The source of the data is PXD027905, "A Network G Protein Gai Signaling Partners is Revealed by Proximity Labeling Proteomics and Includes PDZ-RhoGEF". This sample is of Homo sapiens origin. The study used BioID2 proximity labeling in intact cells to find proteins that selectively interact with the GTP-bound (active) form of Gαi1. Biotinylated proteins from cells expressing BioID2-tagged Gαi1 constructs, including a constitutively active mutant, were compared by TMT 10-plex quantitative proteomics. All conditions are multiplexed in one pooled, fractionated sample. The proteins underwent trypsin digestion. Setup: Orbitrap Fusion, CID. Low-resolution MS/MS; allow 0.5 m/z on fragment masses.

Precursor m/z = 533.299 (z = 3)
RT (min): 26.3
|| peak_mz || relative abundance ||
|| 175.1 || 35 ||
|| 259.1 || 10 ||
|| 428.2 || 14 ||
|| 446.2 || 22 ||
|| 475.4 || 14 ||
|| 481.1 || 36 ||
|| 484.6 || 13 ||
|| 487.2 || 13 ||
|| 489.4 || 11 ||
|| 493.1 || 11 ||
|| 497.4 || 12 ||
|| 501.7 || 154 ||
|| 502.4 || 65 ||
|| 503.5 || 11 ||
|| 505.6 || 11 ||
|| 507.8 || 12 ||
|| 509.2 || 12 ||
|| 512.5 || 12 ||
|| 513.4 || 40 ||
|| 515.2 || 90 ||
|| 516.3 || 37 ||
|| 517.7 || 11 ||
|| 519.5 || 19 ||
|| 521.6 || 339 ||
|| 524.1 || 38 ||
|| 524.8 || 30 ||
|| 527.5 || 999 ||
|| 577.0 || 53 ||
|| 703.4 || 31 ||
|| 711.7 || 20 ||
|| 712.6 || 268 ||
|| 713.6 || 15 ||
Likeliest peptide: (tmt)-SEK(tmt)PHDRDR (0.95)
Mods: a TMT 6/10/11-plex tag on the N-terminus and a TMT 6/10/11-plex tag on K3; Molecular formula: C61[13C]8H114N20[15N]2O21; Bond coverage: 1 of 8; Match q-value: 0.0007; Source protein: Cdc42 effector protein 1 (CDC42EP1, Q00587); Residues: 169-177; Protein's organism: Homo sapiens
Matched peaks:
175.1 y(1)
527.5 precursor-H2O+++
703.4 b(8)-H2O++
712.6 b(8)++